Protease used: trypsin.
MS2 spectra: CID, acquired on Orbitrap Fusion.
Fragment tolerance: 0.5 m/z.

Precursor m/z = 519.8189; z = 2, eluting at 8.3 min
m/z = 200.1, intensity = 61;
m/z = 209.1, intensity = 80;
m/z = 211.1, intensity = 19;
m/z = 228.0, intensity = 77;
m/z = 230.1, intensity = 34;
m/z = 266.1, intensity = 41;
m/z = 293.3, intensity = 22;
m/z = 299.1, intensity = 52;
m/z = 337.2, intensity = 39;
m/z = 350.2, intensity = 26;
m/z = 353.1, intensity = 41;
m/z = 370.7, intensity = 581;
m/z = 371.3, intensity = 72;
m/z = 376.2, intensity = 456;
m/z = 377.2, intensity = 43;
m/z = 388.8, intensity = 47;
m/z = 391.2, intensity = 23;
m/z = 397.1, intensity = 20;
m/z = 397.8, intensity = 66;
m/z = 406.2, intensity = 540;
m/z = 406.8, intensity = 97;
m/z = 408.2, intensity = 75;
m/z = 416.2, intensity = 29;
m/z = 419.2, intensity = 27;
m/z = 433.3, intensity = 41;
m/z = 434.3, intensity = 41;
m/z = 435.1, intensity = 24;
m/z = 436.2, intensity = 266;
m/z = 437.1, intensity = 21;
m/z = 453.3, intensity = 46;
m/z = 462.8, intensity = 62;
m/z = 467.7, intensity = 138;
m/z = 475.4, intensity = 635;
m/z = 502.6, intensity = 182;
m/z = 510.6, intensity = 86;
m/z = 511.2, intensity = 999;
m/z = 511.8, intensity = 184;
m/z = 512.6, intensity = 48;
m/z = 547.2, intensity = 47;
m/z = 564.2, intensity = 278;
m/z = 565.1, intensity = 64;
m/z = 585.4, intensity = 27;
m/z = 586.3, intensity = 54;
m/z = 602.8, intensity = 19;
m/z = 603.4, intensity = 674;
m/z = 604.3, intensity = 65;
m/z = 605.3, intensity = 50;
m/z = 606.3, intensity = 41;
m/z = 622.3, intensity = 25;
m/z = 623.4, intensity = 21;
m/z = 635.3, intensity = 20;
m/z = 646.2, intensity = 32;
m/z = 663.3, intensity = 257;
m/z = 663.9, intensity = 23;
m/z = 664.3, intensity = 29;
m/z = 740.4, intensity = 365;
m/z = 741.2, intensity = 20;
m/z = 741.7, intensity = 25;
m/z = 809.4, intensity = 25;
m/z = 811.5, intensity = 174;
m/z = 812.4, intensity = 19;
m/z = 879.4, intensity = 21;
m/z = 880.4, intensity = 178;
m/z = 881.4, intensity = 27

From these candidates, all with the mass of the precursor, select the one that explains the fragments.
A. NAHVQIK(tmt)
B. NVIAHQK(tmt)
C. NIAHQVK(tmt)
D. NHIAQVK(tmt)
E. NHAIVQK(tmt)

Answer C: NIAHQVK(tmt). The b and y ions that match come to 4 for A, 4 for B, 13 for C, 7 for D and 5 for E.

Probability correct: 99%
Ion assignments:
200.1	a2
211.1	b2-NH3
228.0	b2
299.1	b3
370.7	y4++
376.2	y1
377.2	y1 M+1
406.2	y5++
408.2	a4
419.2	b4-NH3
436.2	b4
437.1	b4 M+1
462.8	y6++
475.4	y2
511.2	prec-H2O++
511.8	prec-NH3++
547.2	b5-NH3
564.2	b5
565.1	b5 M+1
585.4	y3-H2O
603.4	y3
604.3	y3 M+1
646.2	b6-NH3
663.3	b6
740.4	y4
741.2	y4 M+1
811.5	y5
812.4	y5 M+1